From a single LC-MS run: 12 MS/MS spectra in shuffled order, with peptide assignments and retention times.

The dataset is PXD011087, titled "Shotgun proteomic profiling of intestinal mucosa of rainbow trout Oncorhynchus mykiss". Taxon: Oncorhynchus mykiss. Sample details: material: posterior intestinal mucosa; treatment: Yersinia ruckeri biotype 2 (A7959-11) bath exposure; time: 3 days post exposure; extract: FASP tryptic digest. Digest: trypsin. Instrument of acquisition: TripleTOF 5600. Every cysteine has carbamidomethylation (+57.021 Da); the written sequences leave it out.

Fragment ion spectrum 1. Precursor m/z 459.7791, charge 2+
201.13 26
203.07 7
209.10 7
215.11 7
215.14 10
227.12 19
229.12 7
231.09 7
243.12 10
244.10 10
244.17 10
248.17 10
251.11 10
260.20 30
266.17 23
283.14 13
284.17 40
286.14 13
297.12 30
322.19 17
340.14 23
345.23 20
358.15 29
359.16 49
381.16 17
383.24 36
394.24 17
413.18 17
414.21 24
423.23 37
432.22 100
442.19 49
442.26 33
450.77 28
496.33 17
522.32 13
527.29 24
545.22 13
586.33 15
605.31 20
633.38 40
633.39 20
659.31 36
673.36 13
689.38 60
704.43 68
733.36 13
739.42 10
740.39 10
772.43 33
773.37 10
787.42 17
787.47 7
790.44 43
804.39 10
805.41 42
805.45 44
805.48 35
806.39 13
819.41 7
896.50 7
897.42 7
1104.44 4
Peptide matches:
  ITAHLVHK (99%)
What each peak is:
y6 704.43
y2 284.17
y5 633.38
y3 383.24
y7 805.48
b7 772.43
parent-H2O^2 450.77
y2-H2O 266.17
y4 496.33
y7-H2O^2 394.24
b2 215.14
y7-H2O 787.47
Elution time: 16.5 minutes

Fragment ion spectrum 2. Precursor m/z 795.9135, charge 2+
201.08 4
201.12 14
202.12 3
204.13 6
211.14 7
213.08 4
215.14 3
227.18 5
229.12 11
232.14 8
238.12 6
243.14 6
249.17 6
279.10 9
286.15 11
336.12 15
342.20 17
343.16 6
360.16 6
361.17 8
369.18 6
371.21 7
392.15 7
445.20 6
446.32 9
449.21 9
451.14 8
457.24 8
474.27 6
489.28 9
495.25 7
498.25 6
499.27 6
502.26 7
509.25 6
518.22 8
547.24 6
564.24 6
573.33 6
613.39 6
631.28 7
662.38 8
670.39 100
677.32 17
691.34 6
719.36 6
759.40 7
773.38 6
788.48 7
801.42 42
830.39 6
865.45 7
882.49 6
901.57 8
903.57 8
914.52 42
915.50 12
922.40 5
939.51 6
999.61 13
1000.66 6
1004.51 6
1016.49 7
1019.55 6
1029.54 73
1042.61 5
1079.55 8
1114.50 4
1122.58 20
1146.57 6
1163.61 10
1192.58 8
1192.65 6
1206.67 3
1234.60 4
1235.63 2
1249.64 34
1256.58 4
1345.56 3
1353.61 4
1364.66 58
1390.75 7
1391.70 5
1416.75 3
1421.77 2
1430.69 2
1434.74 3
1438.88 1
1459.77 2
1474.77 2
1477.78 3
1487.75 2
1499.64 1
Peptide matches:
  LLDGYDLMPVLEGR (99%)
What each peak is:
y6 670.39
y9 1029.54
y12 1364.66
y7 801.42
y8 914.52
y11 1249.64
b6 677.32
b3 342.20
internal DGY 336.12
internal LD 229.12
internal LDGY 449.21
internal YD 279.10
y10 1192.58
y2 232.14
y4-NH3 457.24
y5 573.33
y4 474.27
internal DLM 360.16
Elution time: 73.8 minutes

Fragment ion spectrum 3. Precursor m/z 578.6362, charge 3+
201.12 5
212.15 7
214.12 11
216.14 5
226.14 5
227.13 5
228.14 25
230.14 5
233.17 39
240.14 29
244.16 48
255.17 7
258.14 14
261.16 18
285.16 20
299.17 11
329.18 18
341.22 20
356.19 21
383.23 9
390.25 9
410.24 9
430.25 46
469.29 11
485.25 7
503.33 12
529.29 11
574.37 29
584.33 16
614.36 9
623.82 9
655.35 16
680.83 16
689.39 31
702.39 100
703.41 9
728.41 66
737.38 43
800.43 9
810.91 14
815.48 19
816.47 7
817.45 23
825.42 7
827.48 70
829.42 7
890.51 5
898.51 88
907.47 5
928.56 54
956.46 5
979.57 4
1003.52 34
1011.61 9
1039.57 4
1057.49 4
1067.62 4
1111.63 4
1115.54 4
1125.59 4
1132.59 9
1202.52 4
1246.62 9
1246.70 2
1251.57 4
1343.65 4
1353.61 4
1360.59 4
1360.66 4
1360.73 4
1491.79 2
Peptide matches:
  LFINNEWQDAISKR (99%)
What each peak is:
y12^2 737.38
a2 233.17
y8 1003.52
y6 689.39
y5 574.37
y7 817.45
b2 261.16
b5-H2O 584.33
y11^2 680.83
y13^2 810.91
y4 503.33
y9 1132.59
y10^2 623.82
y7-NH3 800.43
y10 1246.62
y9-NH3 1115.54
y11-NH3 1343.65
y11 1360.66
Elution time: 61.2 minutes

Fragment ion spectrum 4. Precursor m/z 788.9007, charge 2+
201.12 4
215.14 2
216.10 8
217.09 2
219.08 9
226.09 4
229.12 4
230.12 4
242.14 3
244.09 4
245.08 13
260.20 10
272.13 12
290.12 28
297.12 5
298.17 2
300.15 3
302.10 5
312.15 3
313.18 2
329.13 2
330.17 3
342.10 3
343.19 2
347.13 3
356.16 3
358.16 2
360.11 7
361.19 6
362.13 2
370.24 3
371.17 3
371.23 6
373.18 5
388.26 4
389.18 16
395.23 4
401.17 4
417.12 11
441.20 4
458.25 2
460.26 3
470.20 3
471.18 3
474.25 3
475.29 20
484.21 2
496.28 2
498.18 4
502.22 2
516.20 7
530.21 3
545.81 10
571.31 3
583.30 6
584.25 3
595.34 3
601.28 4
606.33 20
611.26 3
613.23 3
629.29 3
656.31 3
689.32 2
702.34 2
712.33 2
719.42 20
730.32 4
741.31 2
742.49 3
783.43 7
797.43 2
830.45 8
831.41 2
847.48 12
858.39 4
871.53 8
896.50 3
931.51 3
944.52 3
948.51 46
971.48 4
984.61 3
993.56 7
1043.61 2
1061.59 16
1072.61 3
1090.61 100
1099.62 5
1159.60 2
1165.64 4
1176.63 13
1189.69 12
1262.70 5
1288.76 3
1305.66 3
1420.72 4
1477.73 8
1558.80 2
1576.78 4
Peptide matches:
  VGDEDLTQLMSQIK (99%)
What each peak is:
y8 948.51
y4 475.29
y5 606.33
y6 719.42
y9 1061.59
y10 1176.63
b3 272.13
y7 847.48
internal GDED 417.12
y2 260.20
y7-NH3 830.45
y13 1477.73
b5 516.20
internal DED 360.11
y3-NH3 371.23
y3 388.26
b8 858.39
b9 971.48
b5-H2O 498.18
parent 1576.78
b4 401.17
b7 730.32
y12 1420.72
internal DLT 330.17
b6 629.29
internal DLT-H2O 312.15
y11 1305.66
b6-H2O 611.26
y10-NH3 1159.60
y12-NH3^2 702.34
y9-H2O 1043.61
b7-H2O 712.33
internal EDL 358.16
Elution time: 70.8 minutes

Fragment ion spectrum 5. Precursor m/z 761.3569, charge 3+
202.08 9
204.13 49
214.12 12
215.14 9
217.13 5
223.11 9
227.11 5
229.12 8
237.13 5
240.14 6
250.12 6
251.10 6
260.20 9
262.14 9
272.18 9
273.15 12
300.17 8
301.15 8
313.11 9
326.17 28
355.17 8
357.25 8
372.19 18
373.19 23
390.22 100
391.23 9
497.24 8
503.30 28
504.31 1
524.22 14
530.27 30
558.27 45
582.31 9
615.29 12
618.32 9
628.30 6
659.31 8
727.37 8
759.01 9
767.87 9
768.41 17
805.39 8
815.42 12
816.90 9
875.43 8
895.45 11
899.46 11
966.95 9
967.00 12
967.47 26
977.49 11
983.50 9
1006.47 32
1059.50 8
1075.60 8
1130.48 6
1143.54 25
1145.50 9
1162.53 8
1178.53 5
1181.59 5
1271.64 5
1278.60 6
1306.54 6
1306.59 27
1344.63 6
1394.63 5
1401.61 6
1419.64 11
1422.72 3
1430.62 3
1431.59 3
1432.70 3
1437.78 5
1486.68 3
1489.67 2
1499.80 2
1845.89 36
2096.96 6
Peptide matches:
  DAYSGGVVNLYHMQEDGWIK (99%)
What each peak is:
y16 1845.89
y8 1006.47
y4 503.30
y10 1306.59
y9 1143.54
y17^2 966.95
y13^2 816.90
y2 260.20
y5 618.32
internal SGG 202.08
y5-NH3^2 301.15
y7 875.43
Elution time: 69.9 minutes

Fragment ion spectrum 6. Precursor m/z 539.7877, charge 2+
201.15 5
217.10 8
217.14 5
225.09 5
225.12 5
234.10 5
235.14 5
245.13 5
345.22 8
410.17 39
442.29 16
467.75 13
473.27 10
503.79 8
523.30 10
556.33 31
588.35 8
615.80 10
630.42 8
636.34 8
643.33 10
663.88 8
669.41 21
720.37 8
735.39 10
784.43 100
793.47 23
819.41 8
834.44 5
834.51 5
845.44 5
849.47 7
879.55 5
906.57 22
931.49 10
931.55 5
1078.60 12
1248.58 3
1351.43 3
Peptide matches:
  FFDINPIGR (99%)
What each peak is:
y7 784.43
b3 410.17
y5 556.33
y6 669.41
y4 442.29
y8 931.49
y3 345.22
Elution time: 62.7 minutes

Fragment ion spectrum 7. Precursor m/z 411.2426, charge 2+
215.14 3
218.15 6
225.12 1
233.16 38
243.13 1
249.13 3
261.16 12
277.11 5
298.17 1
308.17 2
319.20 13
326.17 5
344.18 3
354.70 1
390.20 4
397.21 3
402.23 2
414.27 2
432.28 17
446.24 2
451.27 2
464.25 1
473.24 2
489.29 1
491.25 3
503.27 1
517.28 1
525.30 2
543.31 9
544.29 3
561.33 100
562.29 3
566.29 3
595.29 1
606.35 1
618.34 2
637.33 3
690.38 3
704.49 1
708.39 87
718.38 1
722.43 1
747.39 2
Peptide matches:
  LFELTAK (99%)
What each peak is:
y5 561.33
y6 708.39
a2 233.16
y4 432.28
y3 319.20
b2 261.16
y5-H2O 543.31
y2 218.15
b3 390.20
internal ELT 344.18
internal LT 215.14
y6-H2O 690.38
y5-NH3 544.29
internal FELT 491.25
y4-H2O 414.27
parent-H2O^2 402.23
y6^2 354.70
Elution time: 46.8 minutes

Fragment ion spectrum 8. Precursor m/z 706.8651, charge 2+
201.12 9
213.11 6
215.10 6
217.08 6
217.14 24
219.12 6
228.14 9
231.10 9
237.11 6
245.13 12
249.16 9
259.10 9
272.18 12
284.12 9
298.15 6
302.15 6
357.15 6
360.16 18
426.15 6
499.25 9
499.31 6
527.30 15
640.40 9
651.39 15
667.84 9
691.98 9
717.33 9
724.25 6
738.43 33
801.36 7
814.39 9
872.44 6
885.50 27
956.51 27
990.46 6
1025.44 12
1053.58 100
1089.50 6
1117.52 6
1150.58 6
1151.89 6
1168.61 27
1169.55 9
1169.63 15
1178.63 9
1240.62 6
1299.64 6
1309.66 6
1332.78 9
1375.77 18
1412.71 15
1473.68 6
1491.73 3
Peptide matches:
  IMDPAFSSLYLR (99%)
What each peak is:
y9 1053.58
y6 738.43
y7 885.50
y8 956.51
y10 1168.61
a2 217.14
b3 360.16
y9^2 527.30
y5 651.39
b2 245.13
internal SL 201.12
internal AF 219.12
y10-H2O 1150.58
y11 1299.64
Elution time: 70.5 minutes

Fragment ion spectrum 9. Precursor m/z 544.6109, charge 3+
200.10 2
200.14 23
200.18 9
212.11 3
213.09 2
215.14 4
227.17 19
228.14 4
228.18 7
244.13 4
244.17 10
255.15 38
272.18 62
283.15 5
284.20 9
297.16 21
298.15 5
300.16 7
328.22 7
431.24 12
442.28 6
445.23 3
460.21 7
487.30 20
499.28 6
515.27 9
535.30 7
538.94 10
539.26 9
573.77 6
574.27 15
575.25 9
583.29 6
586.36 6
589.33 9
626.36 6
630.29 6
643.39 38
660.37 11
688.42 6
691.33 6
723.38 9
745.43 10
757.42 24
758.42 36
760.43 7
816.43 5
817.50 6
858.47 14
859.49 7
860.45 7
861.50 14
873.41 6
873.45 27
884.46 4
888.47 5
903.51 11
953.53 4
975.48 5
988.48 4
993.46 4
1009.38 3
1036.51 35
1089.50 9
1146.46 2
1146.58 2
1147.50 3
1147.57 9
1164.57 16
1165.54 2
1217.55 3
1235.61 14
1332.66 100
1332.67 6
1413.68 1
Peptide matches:
  WLPAQYDDGVSRPK (99%)
What each peak is:
y12 1332.66
a2 272.18
y6 643.39
y7 758.42
y9 1036.51
y8 873.45
internal PAQ 297.16
y4 487.30
y10 1164.57
y10-NH3^2 574.27
y11 1235.61
parent-NH3^3 538.94
y2 244.17
internal PAQYD 575.25
y13^2 723.38
y10-H2O^2 573.77
y6-NH3 626.36
y5 586.36
internal AQ 200.10
Elution time: 44.2 minutes

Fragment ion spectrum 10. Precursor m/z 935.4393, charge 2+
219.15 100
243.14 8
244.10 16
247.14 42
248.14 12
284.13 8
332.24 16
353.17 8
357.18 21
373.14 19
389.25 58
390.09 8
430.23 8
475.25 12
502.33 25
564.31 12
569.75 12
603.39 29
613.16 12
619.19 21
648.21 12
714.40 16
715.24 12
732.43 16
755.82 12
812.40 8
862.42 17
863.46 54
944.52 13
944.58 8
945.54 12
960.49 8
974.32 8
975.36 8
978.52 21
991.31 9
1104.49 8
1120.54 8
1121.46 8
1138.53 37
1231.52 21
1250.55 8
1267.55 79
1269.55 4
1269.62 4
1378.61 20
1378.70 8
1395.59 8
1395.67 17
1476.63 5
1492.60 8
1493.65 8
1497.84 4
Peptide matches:
  FVIDQECDMETIGGKK (99%)
What each peak is:
a2 219.15
y11 1267.55
y4 389.25
y8 863.46
b2 247.14
y10 1138.53
y6 603.39
y5 502.33
internal IDQ 357.18
y12-NH3 1378.61
internal DQE 373.14
a3 332.24
y7-H2O 714.40
y7 732.43
b4 475.25
y13^2 755.82
internal GGK 243.14
y9-H2O 960.49
y11-NH3 1250.55
y13-NH3 1493.65
Elution time: 49.0 minutes

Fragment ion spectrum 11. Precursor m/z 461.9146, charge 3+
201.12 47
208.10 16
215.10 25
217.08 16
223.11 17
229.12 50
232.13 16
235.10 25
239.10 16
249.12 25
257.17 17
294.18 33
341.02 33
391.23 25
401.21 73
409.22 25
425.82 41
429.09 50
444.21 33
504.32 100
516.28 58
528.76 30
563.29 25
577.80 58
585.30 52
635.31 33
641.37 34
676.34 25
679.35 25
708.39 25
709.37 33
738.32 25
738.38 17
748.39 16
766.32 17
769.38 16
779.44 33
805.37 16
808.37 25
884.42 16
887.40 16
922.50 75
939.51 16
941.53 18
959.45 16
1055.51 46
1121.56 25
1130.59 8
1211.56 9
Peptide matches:
  TLLPGPEASSHFK (99%)
What each peak is:
y11^2 585.30
y2 294.18
b8 779.44
y10^2 528.76
b7 708.39
y6 676.34
y7 805.37
y8-H2O 884.42
y9 959.45
Elution time: 43.6 minutes

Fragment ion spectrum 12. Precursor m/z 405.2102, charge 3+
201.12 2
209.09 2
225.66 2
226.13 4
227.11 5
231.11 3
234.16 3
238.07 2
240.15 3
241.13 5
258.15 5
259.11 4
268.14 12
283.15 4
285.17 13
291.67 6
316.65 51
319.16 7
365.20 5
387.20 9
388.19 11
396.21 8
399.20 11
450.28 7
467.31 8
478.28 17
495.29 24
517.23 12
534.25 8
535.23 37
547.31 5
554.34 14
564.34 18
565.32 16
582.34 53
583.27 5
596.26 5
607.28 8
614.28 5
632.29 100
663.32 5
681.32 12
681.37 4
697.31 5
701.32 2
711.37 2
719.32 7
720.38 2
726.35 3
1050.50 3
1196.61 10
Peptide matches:
  QRPLSPESGDK (99%)
What each peak is:
y6 632.29
b5 582.34
y6^2 316.65
y5 535.23
b4 495.29
b4-NH3 478.28
b5-NH3 565.32
a5 554.34
b2 285.17
y5-H2O 517.23
b2-NH3 268.14
parent-H2O^3 399.20
a4 467.31
b7-NH3^2 396.21
b10^2 534.25
y3 319.16
y7 719.32
b5^2 291.67
y6-H2O 614.28
b10-NH3 1050.50
internal LS 201.12
y7-H2O 701.32
Elution time: 15.8 minutes